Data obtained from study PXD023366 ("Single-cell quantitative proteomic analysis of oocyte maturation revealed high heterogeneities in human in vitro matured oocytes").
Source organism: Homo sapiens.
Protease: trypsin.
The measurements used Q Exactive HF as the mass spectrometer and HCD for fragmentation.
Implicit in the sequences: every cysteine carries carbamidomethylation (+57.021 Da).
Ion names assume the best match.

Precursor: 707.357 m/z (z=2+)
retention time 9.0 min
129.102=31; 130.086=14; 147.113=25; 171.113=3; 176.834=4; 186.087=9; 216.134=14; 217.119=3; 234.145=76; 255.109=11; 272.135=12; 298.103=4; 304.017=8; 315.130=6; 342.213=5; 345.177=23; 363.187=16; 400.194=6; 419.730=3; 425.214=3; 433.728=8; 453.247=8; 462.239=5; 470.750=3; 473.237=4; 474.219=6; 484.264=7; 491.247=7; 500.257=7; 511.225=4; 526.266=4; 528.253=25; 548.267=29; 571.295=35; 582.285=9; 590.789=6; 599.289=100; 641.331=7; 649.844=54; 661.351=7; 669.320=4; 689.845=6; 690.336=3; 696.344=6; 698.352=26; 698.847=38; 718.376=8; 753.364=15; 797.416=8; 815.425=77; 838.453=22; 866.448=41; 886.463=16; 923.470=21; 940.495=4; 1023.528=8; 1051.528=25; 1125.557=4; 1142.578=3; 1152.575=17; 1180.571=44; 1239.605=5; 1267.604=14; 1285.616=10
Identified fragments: y1 at 147.113, y2 at 234.145, y3 at 363.187, y4 at 491.247, y5 at 548.267, y6 at 661.351, y7 at 718.376, y8 at 815.425, y9 at 886.463, y11 at 1142.578, y12(2+) at 649.844, b2 at 272.135, b3 at 400.194, b4 at 528.253, b5 at 599.289, b6 at 696.344, b7 at 753.364, b8 at 866.448, b8(2+) at 433.728, b9 at 923.470, b9(2+) at 462.239, b10 at 1051.528, b10(2+) at 526.266, b11 at 1180.571, b11(2+) at 590.789, b12 at 1267.604, y1-H2O at 129.102, y1-NH3 at 130.086, y2-H2O at 216.134, y2-NH3 at 217.119, y3-H2O at 345.177, y4-H2O at 473.237, y4-NH3 at 474.219, y8-H2O at 797.416, y11-NH3 at 1125.557, y12-NH3(2+) at 641.331, b2-NH3 at 255.109, b4-NH3 at 511.225, b8-NH3(2+) at 425.214, a4 at 500.257, a5 at 571.295, a8 at 838.453, a10 at 1023.528, a11 at 1152.575, a12 at 1239.605, prec-H2O(2+) at 698.352, prec-NH3(2+) at 698.847, internal GL at 171.113, internal GQ at 186.087, internal GQE at 315.130, internal PGLGQ at 453.247, internal RQQA at 484.264, internal PGLGQE at 582.285
Shortlist:
  DRQQAPGLGQESK 99%
Elemental formula: C57H96N20O22 | Calculated mass: 1412.7008 Da | Protein match: Transducin-like enhancer protein 6 (TLE6, Q9H808) | Organism: Homo sapiens | Observed mass: 1412.699 Da | Order not fixed by the main ion series: none